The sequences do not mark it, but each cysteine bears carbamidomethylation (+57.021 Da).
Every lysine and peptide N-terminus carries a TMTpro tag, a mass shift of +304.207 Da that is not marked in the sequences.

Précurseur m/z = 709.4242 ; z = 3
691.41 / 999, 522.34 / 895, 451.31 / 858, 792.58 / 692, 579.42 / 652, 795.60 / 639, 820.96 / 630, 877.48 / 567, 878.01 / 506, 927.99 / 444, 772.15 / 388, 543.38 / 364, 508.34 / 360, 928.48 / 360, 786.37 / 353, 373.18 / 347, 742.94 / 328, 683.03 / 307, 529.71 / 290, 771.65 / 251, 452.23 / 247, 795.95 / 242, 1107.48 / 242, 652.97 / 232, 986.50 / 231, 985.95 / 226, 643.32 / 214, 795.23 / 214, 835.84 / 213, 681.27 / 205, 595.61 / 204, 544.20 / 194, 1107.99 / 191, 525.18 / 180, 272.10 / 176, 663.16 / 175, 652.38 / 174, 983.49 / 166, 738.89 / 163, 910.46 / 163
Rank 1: MTPTPLLVLDVVGLTPR
Assignment confidence: highly likely, 90%
Molecular formula: C91[13C]7H169N21[15N]2O26S | Share of listed intensity explained: 34% | Bond coverage: 7 of 16 | Protein match: Alkaline phosphatase family protein (KY5_6939, A0A291QKA5) | Precursor neutral mass: 2125.251 Da
Labelled peaks: b12(2+) 792.58; b8(2+) 579.42; y15(2+) 795.60; b13(2+) 820.96; b14(2+) 877.48; b15(2+) 927.99; y5 543.38; y3 373.18; b11(2+) 742.94; y2 272.10

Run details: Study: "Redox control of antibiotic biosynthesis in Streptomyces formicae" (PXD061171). The sample was prepared from Streptomyces formicae. Sample conditions: material: whole-cell biomass; medium: SFM agar; time: 5 days growth. The sample was digested using trypsin. Fragment spectra were generated by CID and measured on Orbitrap Eclipse. Low-resolution MS/MS; allow 0.5 m/z on fragment masses.